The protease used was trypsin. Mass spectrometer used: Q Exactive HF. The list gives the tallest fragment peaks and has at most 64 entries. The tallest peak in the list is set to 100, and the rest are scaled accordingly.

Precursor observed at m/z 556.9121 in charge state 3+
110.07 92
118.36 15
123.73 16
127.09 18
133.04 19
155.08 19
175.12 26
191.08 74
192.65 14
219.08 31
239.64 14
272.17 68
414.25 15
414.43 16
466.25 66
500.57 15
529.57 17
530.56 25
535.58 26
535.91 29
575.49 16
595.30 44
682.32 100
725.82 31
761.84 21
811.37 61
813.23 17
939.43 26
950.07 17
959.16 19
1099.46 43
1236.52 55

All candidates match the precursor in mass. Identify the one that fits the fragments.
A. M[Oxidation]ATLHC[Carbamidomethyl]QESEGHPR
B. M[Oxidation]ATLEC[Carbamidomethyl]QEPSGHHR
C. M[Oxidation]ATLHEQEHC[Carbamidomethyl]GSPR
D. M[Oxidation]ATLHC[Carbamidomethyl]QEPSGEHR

A; M[Oxidation]ATLHC[Carbamidomethyl]QESEGHPR.

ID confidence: 99%
Explained peaks: 682.32 (y6), 110.07 (immonium H), 191.08 (a2), 272.17 (y2), 466.25 (y4), 811.37 (y7), 1236.52 (y10), 595.30 (y5), 1099.46 (y9), 725.82 (y12^2), 219.08 (b2), 535.91 (parent-CH4SO^3 M+1), 175.12 (y1), 939.43 (y8), 535.58 (parent-CH4SO^3), 133.04 (immonium C(cam)), 155.08 (b2-CH4SO)